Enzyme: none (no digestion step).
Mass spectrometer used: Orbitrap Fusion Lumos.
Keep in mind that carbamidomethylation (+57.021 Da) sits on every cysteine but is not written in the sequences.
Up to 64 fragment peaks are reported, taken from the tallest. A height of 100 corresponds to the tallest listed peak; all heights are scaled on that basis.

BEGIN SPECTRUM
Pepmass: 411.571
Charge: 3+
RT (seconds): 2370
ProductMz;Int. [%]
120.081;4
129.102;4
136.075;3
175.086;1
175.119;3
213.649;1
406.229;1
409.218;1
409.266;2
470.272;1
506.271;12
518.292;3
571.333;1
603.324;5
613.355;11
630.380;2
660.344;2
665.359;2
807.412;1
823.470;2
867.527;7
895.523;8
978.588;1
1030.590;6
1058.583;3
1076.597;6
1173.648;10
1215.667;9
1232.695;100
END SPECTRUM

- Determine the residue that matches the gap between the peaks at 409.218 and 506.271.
  Observed 97.053, residue mass 97.053, matched to proline (P).

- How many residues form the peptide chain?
  Its length is 10 residues.

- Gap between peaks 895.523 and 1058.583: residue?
  The gap comes to 163.060. The residue that fits is tyrosine (Y), residue mass 163.063.

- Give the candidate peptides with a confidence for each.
  RLRFGPPAYR
Estimated probability: 0.99
Close rivals: nothing close

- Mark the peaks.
  immonium F at 120.081 | immonium Y at 136.075 | y1 at 175.119 | b3^2+ at 213.649 | y3 at 409.218 | b3-NH3 at 409.266 | y4 at 506.271 | y5 at 603.324 | b5-NH3 at 613.355 | b5 at 630.380 | y6 at 660.344 | y7 at 807.412 | a8 at 867.527 | b8 at 895.523 | a9 at 1030.590 | b9 at 1058.583 | y9 at 1076.597 | p at 1232.695

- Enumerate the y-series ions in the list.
  y1, y3, y4, y5, y6, y7 and y9.

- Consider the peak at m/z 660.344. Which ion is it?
  m/z 660.344: y6, the last 6 residues (GPPAYR), charge 1+.

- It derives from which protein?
  Mitochondrial-processing peptidase subunit alpha (PMPCA, Q10713), residues 22 to 31.